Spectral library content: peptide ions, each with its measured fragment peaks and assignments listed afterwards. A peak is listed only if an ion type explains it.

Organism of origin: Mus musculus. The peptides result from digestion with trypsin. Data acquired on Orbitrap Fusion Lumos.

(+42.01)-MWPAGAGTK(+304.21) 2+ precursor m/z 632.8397
```
159.092:1.000 [imm(W)]
226.120:0.513 [PAG internal]
297.157:0.087 [PAGA internal]
305.217:0.239 [intact tag]
360.141:0.077 [b2+]
451.323:0.443 [y1+]
453.274:0.094 [y7++]
552.371:0.164 [y2+]
609.395:0.539 [y3+]
680.426:0.128 [y4+]
719.450:0.068 [y5-H2O+]
737.451:0.451 [y5+]
808.483:0.238 [y6+]
905.541:0.200 [y7+]
```
Confidence: confident